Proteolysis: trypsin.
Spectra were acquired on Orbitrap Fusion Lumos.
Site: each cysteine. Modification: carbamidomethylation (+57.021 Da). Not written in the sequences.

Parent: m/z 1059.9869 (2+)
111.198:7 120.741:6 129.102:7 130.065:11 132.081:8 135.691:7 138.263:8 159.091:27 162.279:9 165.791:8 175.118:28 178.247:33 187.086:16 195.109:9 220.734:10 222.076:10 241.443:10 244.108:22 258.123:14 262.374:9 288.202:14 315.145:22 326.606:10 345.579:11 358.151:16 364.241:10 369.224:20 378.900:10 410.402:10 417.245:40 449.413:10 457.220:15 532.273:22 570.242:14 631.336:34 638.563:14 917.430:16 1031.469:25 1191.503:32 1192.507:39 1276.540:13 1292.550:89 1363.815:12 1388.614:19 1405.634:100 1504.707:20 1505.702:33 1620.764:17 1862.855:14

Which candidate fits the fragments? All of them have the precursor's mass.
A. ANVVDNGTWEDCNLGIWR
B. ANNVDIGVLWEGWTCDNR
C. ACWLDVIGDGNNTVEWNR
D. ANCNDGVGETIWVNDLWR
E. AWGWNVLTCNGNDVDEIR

E: AWGWNVLTCNGNDVDEIR.

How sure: 99%
Peak identities:
Imm-W 159.091
y1+ 175.118
int. WG 244.108
b2+ 258.123
y2+ 288.202
b3+ 315.145
int. GWN 358.151
y3+ 417.245
int. GWNV 457.220
y4+ 532.273
y5+ 631.336
y8+ 917.430
y9+ 1031.469
y10+ 1191.503
y10+ 13C 1192.507
y11+ 1292.550
y12-NH3+ 1388.614
y12+ 1405.634
y13+ 1504.707
y13+ 13C 1505.702